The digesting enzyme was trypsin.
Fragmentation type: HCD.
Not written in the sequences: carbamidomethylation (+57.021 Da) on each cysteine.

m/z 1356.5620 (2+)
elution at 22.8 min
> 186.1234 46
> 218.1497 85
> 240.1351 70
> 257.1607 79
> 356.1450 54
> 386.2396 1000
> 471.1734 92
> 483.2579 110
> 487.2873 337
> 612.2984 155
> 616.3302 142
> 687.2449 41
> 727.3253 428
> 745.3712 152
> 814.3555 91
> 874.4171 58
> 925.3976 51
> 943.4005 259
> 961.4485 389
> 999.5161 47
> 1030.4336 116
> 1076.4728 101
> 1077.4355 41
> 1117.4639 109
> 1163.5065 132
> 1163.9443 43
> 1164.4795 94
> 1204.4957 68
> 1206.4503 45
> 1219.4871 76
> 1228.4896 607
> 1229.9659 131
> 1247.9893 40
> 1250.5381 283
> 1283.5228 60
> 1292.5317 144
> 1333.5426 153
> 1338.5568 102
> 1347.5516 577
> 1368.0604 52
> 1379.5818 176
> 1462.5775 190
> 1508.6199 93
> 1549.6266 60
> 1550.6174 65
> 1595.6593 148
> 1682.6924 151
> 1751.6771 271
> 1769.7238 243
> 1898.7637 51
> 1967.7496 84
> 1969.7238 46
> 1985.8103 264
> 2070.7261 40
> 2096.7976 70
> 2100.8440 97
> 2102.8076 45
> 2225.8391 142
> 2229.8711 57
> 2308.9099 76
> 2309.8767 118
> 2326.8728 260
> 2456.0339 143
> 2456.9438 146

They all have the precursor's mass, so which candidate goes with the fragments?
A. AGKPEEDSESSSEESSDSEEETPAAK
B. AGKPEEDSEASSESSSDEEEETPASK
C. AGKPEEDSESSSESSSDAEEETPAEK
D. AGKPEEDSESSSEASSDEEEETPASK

A, namely AGKPEEDSESSSEESSDSEEETPAAK.

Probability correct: 0.99
Fragment annotation: 218.15 -> y2, 386.24 -> y4, 487.29 -> y5, 616.33 -> y6, 745.37 -> y7, 874.42 -> y8, 961.45 -> y9, 1076.47 -> y10, 1163.51 -> y11, 1250.54 -> y12, 1379.58 -> y13, 1508.62 -> y14, 1595.66 -> y15, 1682.69 -> y16, 1769.72 -> y17, 1898.76 -> y18, 1985.81 -> y19, 2100.84 -> y20, 2229.87 -> y21, 1228.49 -> y23++, 1292.53 -> y24++, 257.16 -> b3, 483.26 -> b5, 612.30 -> b6, 727.33 -> b7, 814.36 -> b8, 943.40 -> b9, 1030.43 -> b10, 1117.46 -> b11, 1204.50 -> b12, 1333.54 -> b13, 1462.58 -> b14, 1549.63 -> b15, 1751.68 -> b17, 1967.75 -> b19, 2096.80 -> b20, 2225.84 -> b21, 2326.87 -> b22, 1163.94 -> b22++, 1247.99 -> b24++, 1219.49 -> y23-H2O++, 240.14 -> b3-NH3, 925.40 -> b9-H2O, 2309.88 -> b22-NH3, 1347.55 -> precursor-H2O++, 186.12 -> int GK, 356.15 -> int PEE, 471.17 -> int PEED, 687.24 -> int PEEDSE, 1550.62 -> b15 isotope